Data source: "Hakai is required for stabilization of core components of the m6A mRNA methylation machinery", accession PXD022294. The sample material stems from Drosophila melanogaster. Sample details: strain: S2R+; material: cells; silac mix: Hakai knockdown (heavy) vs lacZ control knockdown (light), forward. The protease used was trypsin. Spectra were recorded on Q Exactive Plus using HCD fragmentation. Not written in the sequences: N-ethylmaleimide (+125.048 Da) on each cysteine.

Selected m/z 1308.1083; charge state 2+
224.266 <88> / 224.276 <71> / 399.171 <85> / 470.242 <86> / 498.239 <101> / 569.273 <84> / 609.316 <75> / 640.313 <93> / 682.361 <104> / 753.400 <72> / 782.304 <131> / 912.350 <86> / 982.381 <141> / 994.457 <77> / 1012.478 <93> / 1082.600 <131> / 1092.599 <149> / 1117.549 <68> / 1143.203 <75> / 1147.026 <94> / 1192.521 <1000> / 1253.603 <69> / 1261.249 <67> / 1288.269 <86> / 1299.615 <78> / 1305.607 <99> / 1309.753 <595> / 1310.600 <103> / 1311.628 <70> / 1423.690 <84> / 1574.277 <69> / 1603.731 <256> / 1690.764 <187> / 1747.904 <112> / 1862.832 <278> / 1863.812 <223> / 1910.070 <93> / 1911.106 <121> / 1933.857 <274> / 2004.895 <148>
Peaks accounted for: 782.304 [y5] | 982.381 [y7] | 1192.521 [y9] | 1305.607 [y10] | 1603.731 [y13] | 1690.764 [y14] | 1933.857 [y17] | 2004.895 [y18] | 498.239 [b4] | 682.361 [b6] | 753.400 [b7] | 1012.478 [b10] | 1310.600 [b13] | 1423.690 [b14] | 470.242 [a4] | 399.171 [LGC internal]
Best match: VLGCIAAGDSPNSLPLAEDECYK (good)
PTMs: only the fixed ones | Chemical formula: C113H175N27O40S2 | Error: +3.4 ppm | Intensity explained: 50% | Bonds covered: 10 of 22 | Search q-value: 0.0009 | Order taken from the database: V1-C4, G8-D9, P11-S13, P15-L16, A17-E18, D19-K23